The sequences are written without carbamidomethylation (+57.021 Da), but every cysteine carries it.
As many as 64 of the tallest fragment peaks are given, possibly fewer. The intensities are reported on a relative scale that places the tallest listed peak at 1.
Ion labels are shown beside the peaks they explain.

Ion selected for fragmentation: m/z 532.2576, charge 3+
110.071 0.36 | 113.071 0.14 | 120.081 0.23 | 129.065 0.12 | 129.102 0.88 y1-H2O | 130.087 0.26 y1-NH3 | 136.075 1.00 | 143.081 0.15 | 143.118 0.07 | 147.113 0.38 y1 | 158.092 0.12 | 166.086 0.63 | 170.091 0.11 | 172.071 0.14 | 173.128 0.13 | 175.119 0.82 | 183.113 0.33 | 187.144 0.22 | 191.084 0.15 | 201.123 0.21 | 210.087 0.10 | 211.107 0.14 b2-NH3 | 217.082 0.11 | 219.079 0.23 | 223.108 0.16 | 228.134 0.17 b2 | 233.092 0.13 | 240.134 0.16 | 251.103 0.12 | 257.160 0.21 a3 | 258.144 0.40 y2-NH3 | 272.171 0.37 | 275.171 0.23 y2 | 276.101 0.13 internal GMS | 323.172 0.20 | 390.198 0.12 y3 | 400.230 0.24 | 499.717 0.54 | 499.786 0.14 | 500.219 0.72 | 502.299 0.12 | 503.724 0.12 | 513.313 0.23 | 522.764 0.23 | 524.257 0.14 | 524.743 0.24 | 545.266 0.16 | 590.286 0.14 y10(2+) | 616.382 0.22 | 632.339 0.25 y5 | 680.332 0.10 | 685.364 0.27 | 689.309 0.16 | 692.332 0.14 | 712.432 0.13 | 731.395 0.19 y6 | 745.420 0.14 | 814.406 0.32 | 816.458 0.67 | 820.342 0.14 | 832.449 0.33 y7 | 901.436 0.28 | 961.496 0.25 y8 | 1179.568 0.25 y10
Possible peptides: {"INGMSMETVNKDQK": 0.99}
Elemental formula: C64H111N19O24S2
Precursor error: +1.2 ppm
Matched intensity: 26%
Bond coverage: 9 of 13
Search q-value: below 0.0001
Observed mass: 1593.751 Da
Residues the ladder does not order: I1-N2, G3-M4, S5-M6, N10-K11

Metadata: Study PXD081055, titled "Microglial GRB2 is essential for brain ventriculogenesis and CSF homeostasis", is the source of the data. Sample from Mus musculus. Experimental condition: material: whole brain; genotype: microglia-specific Grb2 knockout (Cx3cr1-Cre Grb2 fl/fl); health: hydrocephalus. Protease for the digest: trypsin. Spectra from Q Exactive Plus, fragmentation method HCD.